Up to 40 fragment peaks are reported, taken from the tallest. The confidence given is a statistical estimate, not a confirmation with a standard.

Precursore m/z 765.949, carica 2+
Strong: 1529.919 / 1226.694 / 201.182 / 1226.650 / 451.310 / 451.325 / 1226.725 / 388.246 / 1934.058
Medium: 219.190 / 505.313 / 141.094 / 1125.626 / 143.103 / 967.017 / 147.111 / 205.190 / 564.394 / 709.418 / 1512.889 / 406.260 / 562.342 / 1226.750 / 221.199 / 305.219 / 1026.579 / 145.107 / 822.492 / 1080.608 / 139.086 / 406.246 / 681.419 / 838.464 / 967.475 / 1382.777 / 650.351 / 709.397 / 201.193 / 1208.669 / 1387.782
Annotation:
y1 +K(itraq8) 451.325
y2 +L 564.394
y4 +EE 822.492
y6 +GF 1026.579
y7 +V 1125.626
b1 +(itraq8)-T 406.260
b2 +V 505.313
b3 +G 562.342
b4 +F 709.418
b5 +E 838.464
b6 +E 967.475
b7 +L 1080.608
a4 681.419
Leading candidate: (itraq8)-TVGFEELK(itraq8)
Confidence: firm, 99%
Modifications: an iTRAQ 8-plex tag on the N-terminus and an iTRAQ 8-plex tag on K8; Intensity explained: 26%; Cleavages seen: 7 of 7; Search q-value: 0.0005; Precursor neutral mass: 1529.883 Da

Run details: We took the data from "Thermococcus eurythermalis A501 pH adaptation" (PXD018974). Taxon: Thermococcus eurythermalis. The proteome of the piezophilic hyperthermophilic archaeon Thermococcus eurythermalis A501 was profiled to study cross-stress adaptation. This dataset covers pH adaptation: cells grown at low pH (pH 4) or high pH (pH 9), compared with optimal conditions (85°C, pH 7, 2.3% NaCl), with four replicate cultures per condition quantified by 8-plex iTRAQ. The sample: strain: A501; material: cells; medium: Thermococcales rich medium; time: mid-exponential phase; mixed conditions: pH 4, pH 7 (control), pH 9; genome: CP008887-CP008888. The digest was prepared with trypsin. The measurements were made on TripleTOF 5600.